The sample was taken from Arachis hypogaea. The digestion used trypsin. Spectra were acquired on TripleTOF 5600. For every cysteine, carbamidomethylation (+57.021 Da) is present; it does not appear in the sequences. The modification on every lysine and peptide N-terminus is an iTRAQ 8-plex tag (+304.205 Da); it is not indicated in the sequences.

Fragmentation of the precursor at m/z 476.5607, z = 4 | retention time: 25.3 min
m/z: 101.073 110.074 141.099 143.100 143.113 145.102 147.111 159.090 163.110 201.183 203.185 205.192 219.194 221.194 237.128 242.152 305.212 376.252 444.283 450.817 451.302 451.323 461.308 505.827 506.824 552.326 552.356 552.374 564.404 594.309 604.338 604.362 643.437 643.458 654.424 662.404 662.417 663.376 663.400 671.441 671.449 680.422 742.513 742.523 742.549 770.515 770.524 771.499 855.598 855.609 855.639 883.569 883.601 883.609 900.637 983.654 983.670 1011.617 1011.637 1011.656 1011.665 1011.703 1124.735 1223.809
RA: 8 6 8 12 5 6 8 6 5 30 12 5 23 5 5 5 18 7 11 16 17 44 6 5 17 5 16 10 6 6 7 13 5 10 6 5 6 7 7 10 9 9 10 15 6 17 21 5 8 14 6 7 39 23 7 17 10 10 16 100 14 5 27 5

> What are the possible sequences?
RPLVLQLVQTK (0.99)

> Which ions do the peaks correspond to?
whole tag (305.212) | y1 (451.323) | b1 (461.308) | y2 (552.374) | a3 (643.458) | b3-NH3 (654.424) | y3-H2O (662.417) | y3-NH3 (663.400) | b3 (671.449) | y3 (680.422) | a4 (742.523) | b4 (770.515) | a5 (855.609) | b5 (883.601) | a6 (983.670) | b6 (1011.665) | b7 (1124.735) | b8 (1223.809)

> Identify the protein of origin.
Dynamin-related protein 3A (Ahy_B10g101201, A0A444WZ08), residues 82 to 92; the same sequence is also encoded elsewhere (other genes: 3).

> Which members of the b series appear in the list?
b1, b3, b4, b5, b6, b7 and b8.

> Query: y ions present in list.
y1, y2 and y3.

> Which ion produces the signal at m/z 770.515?
m/z: 770.515 | Ion: b4 | Description: the first 4 residues (RPLV), charge 1+